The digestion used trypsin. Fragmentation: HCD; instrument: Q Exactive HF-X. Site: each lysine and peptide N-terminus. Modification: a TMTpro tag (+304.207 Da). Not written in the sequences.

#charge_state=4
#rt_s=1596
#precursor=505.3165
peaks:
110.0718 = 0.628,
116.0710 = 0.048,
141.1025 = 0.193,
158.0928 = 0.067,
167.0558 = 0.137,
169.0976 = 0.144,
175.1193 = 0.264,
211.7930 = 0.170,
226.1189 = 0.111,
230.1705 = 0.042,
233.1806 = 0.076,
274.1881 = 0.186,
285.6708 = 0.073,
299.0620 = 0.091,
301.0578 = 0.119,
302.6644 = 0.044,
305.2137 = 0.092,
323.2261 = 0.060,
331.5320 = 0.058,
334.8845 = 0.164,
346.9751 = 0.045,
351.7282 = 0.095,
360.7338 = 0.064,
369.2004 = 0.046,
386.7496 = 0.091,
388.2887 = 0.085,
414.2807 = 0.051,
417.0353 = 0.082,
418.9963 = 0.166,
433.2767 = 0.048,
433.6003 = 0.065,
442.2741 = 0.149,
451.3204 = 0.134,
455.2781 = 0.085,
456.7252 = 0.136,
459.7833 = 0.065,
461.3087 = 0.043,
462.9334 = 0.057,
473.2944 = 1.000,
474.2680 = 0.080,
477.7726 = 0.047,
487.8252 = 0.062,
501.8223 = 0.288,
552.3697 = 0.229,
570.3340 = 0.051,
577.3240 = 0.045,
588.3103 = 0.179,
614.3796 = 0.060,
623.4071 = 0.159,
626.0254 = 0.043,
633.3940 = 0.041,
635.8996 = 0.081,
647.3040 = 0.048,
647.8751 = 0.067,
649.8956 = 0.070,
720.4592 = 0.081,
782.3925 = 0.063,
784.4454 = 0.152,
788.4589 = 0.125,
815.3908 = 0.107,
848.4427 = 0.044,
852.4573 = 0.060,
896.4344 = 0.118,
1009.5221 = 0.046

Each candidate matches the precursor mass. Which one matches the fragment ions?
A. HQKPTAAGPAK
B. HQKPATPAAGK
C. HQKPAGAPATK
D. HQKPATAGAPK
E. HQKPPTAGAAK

The answer is C. b and y ion matches: 6 for A, 6 for B, 13 for C, 6 for D and 6 for E.

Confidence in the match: very high, 99%
Peak identities:
- imm(H), 110.0718
- b(3)^2, 501.8223
- y(2), 552.3697
- b(3)^3, 334.8845
- y(3), 623.4071
- b(1), 442.2741
- y(1), 451.3204
- int(PAG), 226.1189
- y(4)-H2O^2, 351.7282
- tag ion, 305.2137
- y(4), 720.4592
- b(2)^2, 285.6708
- b(7)^2, 649.8956
- b(7)^3, 433.6003
- y(4)^2, 360.7338
- b(6)^2, 614.3796
- a(1), 414.2807
- b(2), 570.3340